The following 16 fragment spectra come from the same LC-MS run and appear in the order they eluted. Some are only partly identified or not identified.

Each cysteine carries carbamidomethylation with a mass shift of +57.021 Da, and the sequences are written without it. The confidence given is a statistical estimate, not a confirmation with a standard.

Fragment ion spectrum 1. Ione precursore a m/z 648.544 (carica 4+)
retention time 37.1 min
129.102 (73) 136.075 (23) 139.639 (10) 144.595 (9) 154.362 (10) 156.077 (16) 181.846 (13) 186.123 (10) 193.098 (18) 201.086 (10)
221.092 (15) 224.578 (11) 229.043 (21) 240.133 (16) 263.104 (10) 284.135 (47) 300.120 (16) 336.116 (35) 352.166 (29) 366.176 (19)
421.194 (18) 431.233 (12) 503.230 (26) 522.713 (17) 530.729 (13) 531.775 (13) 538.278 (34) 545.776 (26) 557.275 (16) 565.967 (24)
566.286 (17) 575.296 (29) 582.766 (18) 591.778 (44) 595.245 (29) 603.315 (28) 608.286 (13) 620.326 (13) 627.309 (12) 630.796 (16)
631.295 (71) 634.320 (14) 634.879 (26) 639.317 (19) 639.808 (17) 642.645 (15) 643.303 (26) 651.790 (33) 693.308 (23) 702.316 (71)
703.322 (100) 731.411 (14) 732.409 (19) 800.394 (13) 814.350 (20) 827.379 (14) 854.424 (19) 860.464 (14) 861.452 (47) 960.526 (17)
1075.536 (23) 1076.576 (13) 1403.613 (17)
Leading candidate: KM[Oxidation]EFHDQQELTPSTAEPSDQKE, low
Fragment ions: int. PSD at 300.120 | y6(2+) at 352.166 | b8(2+) at 530.729 | b9(2+) at 595.245 | b10(2+) at 651.790 | b11-H2O(2+) at 693.308 | b11(2+) at 702.316 | y6 at 703.322 | y7-H2O at 814.350 | b11 at 1403.613

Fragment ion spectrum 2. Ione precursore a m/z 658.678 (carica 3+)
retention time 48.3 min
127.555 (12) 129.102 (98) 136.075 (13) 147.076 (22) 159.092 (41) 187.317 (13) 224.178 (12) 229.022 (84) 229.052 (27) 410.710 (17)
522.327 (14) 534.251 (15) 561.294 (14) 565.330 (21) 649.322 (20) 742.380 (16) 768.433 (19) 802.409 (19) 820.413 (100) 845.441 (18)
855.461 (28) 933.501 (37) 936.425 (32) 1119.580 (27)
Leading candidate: KLEQDQLWIGTKERTE, fairly high
PTMs: none; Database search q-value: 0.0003
Fragment ions: Imm-W at 159.092 | b2-H2O at 224.178 | y7(2+) at 410.710 | y4 at 534.251 | b6 at 742.380 | y13(2+) at 802.409 | y7 at 820.413 | b7 at 855.461 | y8 at 933.501 | y9 at 1119.580

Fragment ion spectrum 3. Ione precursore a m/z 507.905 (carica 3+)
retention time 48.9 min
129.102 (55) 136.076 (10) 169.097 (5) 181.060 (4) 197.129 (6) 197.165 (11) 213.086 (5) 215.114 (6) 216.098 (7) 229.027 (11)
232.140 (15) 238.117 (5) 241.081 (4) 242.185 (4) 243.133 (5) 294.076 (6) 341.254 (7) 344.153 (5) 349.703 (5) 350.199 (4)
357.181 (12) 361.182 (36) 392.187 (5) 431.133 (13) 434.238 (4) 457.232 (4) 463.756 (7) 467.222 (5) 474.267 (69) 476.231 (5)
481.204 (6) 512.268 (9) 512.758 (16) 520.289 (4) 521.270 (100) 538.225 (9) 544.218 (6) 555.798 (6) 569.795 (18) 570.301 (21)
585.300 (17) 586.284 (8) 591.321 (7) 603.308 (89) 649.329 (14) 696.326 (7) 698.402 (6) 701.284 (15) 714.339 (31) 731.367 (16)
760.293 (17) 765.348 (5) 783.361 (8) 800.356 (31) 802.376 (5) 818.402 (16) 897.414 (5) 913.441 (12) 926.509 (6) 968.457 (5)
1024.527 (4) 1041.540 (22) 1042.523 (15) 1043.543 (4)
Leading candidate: KGTFSQLSELHCD, high
PTMs: only the fixed ones; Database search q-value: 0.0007
Fragment ions: b2-NH3 at 169.097 | y2 at 294.076 | y3 at 431.133 | b4 at 434.238 | b5 at 521.270 | y4 at 544.218 | b6 at 649.329 | y6 at 760.293
Likely also present: KIVYGHLDDPASQEIERG (4+, m/z 507.51): y2 at 232.140 | b2 at 242.185 | b3 at 341.254 | y3 at 361.182 | y4 at 474.267 | y5 at 603.308 | b6 at 698.402 | y6 at 731.367 | y7 at 818.402 | b8 at 926.509 | b9 at 1041.540

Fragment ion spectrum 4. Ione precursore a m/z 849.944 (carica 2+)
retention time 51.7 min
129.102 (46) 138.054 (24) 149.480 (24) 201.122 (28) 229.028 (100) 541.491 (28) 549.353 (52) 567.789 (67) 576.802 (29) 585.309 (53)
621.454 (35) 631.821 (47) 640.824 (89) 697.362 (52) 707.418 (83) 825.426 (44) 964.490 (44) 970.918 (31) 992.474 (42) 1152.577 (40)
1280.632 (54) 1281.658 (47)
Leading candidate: KAHVIGTPCSTQISSL, fairly high
PTMs: only the fixed ones; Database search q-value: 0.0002
Fragment ions: y2-H2O at 201.122 | b5 at 549.353 | b11-H2O(2+) at 567.789 | b11(2+) at 576.802 | b12-H2O(2+) at 631.821 | b12(2+) at 640.824 | b13(2+) at 697.362 | b7 at 707.418 | b9 at 964.490 | y9 at 992.474 | b11 at 1152.577 | b12 at 1280.632

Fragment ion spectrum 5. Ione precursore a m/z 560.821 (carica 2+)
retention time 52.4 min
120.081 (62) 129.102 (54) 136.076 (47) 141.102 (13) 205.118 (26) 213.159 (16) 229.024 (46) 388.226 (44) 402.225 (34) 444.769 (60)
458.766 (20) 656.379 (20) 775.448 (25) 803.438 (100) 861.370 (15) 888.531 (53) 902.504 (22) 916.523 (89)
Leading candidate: KREELFIVS, fairly high
PTMs: none; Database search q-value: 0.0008
Fragment ions: Imm-F at 120.081 | y2 at 205.118 | int. IV at 213.159 | b6(2+) at 402.225 | b7(2+) at 458.766 | b5 at 656.379 | a6 at 775.448 | b6 at 803.438 | a7 at 888.531 | b7 at 916.523

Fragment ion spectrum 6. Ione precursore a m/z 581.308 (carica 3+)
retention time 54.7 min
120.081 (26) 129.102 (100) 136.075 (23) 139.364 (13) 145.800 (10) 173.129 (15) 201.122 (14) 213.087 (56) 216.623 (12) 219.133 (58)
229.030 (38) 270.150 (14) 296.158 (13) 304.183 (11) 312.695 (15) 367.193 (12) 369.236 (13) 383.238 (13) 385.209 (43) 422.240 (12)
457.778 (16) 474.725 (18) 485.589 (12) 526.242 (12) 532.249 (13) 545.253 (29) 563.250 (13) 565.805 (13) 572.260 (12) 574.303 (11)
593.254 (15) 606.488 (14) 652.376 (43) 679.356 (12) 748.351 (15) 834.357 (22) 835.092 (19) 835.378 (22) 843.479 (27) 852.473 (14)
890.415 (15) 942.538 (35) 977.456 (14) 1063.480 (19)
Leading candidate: KSVHSLISDFKDPPTA, fairly high
PTMs: none; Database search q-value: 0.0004
Fragment ions: Imm-F at 120.081 | b5(2+) at 270.150 | int. PPT at 296.158 | y4-H2O at 367.193 | b7(2+) at 383.238 | y4 at 385.209 | b6 at 652.376 | b12(2+) at 679.356 | y8 at 890.415 | y9 at 977.456

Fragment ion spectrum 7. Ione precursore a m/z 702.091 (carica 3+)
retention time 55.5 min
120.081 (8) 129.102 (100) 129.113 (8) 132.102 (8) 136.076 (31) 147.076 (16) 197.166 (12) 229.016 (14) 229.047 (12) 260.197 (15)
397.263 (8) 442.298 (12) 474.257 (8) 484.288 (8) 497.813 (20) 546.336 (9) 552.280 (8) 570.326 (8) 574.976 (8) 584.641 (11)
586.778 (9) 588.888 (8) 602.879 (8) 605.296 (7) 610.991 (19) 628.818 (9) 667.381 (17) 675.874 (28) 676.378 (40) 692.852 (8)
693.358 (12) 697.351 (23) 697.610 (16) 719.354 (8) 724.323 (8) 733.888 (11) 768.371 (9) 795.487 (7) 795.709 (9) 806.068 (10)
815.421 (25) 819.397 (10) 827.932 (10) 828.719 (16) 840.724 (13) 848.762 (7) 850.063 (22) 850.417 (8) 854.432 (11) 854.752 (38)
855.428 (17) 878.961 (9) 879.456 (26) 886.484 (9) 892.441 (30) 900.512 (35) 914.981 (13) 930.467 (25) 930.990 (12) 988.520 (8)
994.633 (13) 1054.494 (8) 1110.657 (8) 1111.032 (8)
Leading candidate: KQLRLINQPLPDLKNVKS, low
Fragment ions: b2-H2O(2+) at 120.081 | Imm-R at 129.113 | b8(2+) at 497.813 | b9(2+) at 546.336 | b10(2+) at 602.879 | y8 at 900.512 | b8 at 994.633 | y10 at 1110.657

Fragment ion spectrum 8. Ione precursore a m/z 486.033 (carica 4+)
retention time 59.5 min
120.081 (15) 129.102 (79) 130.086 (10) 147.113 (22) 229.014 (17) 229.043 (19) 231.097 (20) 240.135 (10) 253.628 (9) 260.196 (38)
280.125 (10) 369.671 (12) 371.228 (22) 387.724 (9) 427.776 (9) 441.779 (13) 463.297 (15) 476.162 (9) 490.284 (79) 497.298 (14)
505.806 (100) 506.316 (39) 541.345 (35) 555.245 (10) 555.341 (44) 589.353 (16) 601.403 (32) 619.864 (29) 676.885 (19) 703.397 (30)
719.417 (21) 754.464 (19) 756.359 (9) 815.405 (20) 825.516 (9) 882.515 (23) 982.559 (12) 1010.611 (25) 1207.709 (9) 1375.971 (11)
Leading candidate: KQISVRGLAGVENVTELK, fairly high
PTMs: none; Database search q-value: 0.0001
Fragment ions: b2-H2O(2+) at 120.081 | y1-H2O at 129.102 | y1-NH3 at 130.086 | y1 at 147.113 | int. TE at 231.097 | b2-NH3 at 240.135 | y2 at 260.196 | y3-H2O at 371.228 | b8(2+) at 441.779 | y4 at 490.284 | b10-NH3(2+) at 497.298 | b10(2+) at 505.806 | b11(2+) at 555.341 | y5 at 589.353 | b12(2+) at 619.864 | b13(2+) at 676.885 | y6 at 703.397 | y7-NH3 at 815.405 | b10 at 1010.611

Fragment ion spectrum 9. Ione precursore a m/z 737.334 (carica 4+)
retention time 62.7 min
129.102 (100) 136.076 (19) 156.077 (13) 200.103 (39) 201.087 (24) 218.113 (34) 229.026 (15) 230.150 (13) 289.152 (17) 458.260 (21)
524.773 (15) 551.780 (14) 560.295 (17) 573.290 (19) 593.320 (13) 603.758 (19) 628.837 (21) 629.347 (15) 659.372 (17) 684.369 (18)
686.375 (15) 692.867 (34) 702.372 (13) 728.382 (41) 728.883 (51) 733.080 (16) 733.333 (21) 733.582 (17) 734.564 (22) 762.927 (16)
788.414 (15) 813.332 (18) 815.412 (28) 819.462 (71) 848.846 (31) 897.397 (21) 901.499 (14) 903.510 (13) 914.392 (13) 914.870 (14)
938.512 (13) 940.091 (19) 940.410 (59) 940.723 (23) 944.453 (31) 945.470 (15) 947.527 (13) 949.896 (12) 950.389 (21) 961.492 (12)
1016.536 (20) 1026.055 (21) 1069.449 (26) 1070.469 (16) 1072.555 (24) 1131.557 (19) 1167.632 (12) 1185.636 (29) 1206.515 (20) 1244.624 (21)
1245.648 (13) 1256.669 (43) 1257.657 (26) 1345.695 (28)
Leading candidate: KEIRTQYEAMASSNMHEAEEWYRS, fairly high
PTMs: none; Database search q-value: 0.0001
Fragment ions: Imm-Y at 136.076 | a2 at 230.150 | b8(2+) at 524.773 | b9-NH3(2+) at 551.780 | b9(2+) at 560.295 | y9(2+) at 603.758 | p-NH3(4+) at 733.080 | p-NH3(4+) iso1 at 733.333 | p-NH3(4+) iso2 at 733.582 | y13(2+) at 813.332 | y14(2+) at 848.846 | b7-H2O at 901.499 | y15(2+) at 914.392 | y23(3+) at 940.091 | y7 at 940.410 | y16(2+) at 949.896 | y16(2+) iso1 at 950.389 | y8 at 1069.449 | y9 at 1206.515

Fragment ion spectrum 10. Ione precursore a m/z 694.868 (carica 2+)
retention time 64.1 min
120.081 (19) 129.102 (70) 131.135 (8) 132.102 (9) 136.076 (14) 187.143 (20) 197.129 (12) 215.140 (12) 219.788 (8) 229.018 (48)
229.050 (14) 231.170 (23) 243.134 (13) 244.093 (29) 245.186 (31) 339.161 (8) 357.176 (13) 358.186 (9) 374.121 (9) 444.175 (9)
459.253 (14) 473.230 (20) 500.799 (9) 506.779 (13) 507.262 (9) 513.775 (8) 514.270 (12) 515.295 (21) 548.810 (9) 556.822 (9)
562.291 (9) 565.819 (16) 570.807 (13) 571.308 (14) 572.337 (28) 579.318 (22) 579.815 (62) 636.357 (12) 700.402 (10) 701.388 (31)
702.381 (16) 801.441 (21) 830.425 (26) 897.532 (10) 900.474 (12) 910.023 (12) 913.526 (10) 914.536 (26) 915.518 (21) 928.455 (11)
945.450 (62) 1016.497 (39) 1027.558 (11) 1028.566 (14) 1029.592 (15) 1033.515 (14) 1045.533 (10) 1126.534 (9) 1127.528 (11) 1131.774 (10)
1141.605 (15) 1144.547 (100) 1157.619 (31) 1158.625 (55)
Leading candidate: KSTAALEEDAQIL, high
PTMs: none; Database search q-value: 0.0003
Fragment ions: y1 at 132.102 | y2 at 245.186 | int. EED at 374.121 | int. EDAQ at 444.175 | b5 at 459.253 | b9(2+) at 473.230 | b6 at 572.337 | b7 at 701.388 | b8 at 830.425 | b9 at 945.450 | b10 at 1016.497 | b11-H2O at 1126.534 | b11-NH3 at 1127.528 | b11 at 1144.547

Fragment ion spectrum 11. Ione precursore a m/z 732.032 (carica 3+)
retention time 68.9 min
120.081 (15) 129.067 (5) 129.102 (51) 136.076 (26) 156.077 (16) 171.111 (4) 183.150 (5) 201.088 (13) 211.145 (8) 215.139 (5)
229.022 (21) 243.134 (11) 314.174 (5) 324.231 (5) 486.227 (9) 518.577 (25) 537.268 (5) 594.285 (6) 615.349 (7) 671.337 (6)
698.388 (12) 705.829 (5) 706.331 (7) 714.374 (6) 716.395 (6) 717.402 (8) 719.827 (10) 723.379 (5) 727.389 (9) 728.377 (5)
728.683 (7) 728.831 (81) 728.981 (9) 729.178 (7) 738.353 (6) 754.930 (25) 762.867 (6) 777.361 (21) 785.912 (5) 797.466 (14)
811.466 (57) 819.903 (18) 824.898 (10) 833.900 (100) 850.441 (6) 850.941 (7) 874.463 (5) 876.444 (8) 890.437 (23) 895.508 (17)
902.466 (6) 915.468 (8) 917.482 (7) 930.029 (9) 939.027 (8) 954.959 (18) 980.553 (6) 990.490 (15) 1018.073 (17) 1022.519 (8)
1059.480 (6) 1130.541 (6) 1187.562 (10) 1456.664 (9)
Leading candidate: KASEAKEGEEAGPGDPLLEAVP, fairly high
PTMs: none; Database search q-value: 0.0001
Fragment ions: y2 at 215.139 | int. LEA at 314.174 | int. PLL at 324.231 | b12(2+) at 594.285 | b6 at 615.349 | b15-H2O(2+) at 719.827 | b15(2+) at 728.831 | b16(2+) at 777.361 | b17-H2O(2+) at 824.898 | b17(2+) at 833.900 | b18(2+) at 890.437 | b19(2+) at 954.959 | b20(2+) at 990.490 | b10 at 1059.480 | b11 at 1130.541 | b12 at 1187.562 | b15 at 1456.664

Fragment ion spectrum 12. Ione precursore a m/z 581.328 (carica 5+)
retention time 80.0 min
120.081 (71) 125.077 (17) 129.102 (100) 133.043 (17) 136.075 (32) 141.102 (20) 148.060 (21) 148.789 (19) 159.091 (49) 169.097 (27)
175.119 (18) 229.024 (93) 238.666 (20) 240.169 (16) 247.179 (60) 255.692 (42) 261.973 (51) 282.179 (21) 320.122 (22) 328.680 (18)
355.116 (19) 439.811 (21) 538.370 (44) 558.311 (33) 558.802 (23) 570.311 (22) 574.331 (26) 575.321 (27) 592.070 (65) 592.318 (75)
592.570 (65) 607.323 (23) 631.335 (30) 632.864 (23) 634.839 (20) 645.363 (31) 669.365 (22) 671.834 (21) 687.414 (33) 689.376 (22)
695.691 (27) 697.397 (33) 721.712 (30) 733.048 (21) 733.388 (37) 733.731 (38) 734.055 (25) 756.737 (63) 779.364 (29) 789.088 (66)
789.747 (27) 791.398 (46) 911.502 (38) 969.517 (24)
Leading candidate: KKPALPALSRTTELQDELSHLRSQIA, fairly high
PTMs: none; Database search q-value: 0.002
Fragment ions: b2(2+) at 129.102 | b2-NH3 at 240.169 | int. PAL at 282.179 | b5 at 538.370 | y5 at 574.331 | y11(2+) at 634.839 | y6 at 687.414 | y19(3+) at 733.048 | y19(3+) iso1 at 733.388 | y20(3+) at 756.737 | y21(3+) at 789.088 | y8 at 911.502

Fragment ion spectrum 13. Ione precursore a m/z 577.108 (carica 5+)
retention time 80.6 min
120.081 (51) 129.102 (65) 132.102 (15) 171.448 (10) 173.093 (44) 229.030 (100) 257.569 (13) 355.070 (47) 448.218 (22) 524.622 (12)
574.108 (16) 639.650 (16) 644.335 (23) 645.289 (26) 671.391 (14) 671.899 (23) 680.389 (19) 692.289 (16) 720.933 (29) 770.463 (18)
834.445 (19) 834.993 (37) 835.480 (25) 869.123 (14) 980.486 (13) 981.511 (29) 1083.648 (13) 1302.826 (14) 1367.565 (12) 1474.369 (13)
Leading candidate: KKVRGRLYPWGVVEVENPEHNDFL, fairly high
PTMs: none; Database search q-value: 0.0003
Fragment ions: Imm-F at 120.081 | b2(2+) at 129.102 | y1 at 132.102 | y5 at 645.289 | b11(2+) at 671.391 | b12(2+) at 720.933 | b13(2+) at 770.463 | b14(2+) at 834.993

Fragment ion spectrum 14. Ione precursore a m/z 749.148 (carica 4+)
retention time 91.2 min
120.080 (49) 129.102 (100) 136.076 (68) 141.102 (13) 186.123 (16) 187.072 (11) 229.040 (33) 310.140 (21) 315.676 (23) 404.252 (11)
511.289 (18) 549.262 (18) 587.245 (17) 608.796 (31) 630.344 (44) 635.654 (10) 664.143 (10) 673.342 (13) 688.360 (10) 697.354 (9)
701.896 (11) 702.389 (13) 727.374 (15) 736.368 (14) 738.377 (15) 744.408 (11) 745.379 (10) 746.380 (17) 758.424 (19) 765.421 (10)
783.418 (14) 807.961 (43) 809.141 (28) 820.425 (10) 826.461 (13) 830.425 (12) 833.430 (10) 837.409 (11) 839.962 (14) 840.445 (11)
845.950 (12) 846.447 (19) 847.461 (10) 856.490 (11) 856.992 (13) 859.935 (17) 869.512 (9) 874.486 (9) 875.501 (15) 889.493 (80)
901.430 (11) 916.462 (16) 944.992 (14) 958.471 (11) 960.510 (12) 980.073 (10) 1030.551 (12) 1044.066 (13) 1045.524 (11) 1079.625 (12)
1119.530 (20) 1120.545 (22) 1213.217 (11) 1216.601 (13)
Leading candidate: KRLGSLVDEFKELVYPPDYNPEGKVT, fairly high
PTMs: none; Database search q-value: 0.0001
Fragment ions: Imm-F at 120.080 | Imm-Y at 136.076 | int. GK at 186.123 | int. EG at 187.072 | int. PPD at 310.140 | y6(2+) at 315.676 | y4 at 404.252 | int. PEGKV at 511.289 | int. PPDYN at 587.245 | y11(2+) at 608.796 | y6 at 630.344 | b12(2+) at 701.896 | y7-NH3 at 727.374 | b13(2+) at 758.424 | b14(2+) at 807.961 | b8 at 869.512 | b15(2+) at 889.493 | y16-NH3(2+) at 916.462 | b18(2+) at 1044.066 | y10 at 1119.530 | y19(2+) at 1120.545 | y11 at 1216.601

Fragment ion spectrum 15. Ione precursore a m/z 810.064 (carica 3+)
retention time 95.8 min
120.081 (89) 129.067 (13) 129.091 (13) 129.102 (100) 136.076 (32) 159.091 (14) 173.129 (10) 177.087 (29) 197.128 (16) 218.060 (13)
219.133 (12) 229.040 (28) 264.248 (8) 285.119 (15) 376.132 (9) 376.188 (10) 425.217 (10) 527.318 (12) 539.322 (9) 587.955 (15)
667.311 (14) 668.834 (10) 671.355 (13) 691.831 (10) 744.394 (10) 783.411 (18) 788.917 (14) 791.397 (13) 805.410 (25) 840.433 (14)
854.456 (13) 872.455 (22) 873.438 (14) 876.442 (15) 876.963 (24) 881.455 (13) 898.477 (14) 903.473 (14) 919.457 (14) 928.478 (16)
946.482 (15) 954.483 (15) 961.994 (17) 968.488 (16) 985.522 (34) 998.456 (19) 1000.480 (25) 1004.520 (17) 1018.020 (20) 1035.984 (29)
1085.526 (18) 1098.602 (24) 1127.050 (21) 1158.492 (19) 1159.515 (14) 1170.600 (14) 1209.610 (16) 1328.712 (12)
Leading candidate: KALDVGSGSGILTACFARMVGCTG, fairly high
PTMs: only the fixed ones; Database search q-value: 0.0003
Fragment ions: Imm-F at 120.081 | y2 at 177.087 | y4-H2O at 376.132 | b5 at 527.318 | b10 at 872.455 | b19(2+) at 968.488 | b11 at 985.522 | y9 at 998.456 | b20(2+) at 1018.020 | b12 at 1098.602 | y10 at 1158.492

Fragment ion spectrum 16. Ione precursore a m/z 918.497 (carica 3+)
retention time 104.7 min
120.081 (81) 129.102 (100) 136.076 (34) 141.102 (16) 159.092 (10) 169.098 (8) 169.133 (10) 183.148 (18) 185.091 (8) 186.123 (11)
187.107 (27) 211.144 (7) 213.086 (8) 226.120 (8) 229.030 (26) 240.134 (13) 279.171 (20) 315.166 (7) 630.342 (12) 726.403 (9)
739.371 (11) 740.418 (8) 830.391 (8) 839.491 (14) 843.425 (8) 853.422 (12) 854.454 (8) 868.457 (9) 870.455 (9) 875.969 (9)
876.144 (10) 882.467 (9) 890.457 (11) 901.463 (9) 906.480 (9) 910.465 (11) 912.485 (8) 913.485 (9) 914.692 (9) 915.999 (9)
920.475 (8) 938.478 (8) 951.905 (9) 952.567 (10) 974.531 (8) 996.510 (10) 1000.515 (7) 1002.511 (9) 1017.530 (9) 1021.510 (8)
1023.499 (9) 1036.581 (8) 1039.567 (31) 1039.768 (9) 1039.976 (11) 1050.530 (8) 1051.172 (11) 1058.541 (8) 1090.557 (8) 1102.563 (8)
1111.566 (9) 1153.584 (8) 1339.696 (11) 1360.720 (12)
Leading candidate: KVPAATSAIITNDGIGINPAQTAGNVFL, fairly high
PTMs: none; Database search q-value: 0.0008
Fragment ions: Imm-F at 120.081 | b2-NH3 at 211.144 | int. PAA at 240.134 | y2 at 279.171 | b8 at 726.403 | b9 at 839.491 | p-H2O(3+) at 912.485 | y9 at 920.475 | b10 at 952.567 | y10-NH3 at 1000.515 | y10 at 1017.530 | b11-NH3 at 1036.581 | b14 at 1339.696

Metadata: Sample from Homo sapiens. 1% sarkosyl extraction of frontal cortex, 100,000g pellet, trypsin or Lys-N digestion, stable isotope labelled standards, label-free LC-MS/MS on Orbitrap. Sample details: material: frontal cortex; clinical group: Alzheimer's disease. Protease: Lys-N. Setup: Orbitrap Eclipse, HCD.